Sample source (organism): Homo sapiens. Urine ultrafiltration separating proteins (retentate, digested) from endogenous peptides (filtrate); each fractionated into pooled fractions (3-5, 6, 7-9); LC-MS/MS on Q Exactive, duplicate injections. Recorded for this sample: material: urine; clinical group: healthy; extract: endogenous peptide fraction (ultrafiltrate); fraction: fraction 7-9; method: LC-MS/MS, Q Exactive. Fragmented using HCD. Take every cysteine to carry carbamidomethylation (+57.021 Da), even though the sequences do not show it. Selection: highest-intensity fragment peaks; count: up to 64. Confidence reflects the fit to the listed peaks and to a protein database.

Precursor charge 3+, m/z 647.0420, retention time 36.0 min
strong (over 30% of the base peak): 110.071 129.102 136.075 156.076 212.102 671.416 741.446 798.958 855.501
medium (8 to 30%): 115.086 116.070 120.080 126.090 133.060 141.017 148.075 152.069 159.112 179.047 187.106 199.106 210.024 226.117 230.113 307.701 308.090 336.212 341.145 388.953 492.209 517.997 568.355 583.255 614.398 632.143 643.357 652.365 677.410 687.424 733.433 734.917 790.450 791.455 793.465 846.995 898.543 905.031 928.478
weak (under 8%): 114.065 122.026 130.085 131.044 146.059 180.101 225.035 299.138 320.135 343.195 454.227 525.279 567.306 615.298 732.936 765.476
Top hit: [Carbamyl]-SVIDQSRVLNLGPITRK (firm)
Theoretical neutral mass: 1938.1011 Da
Share of listed intensity explained: 45%
Backbone bonds with an ion: 9 of 16
Neutral mass: 1938.104 Da
Stretches of unproven order: S6-V8, N10-L11, P13-K17
Interpreted peaks:
614.40: y5
307.70: y5++
671.42: y6
336.21: y6++
898.54: y8
677.41: y12++
741.45: y13++
798.96: y14++
855.50: y15++
905.03: y16++
131.04: b1
230.11: b2
343.20: b3
928.48: b8
129.10: y1-H2O
130.09: y1-NH3
732.94: y13-NH3++
790.45: y14-NH3++
847.00: y15-NH3++
212.10: b2-H2O
733.43: y13-NH3++ isotope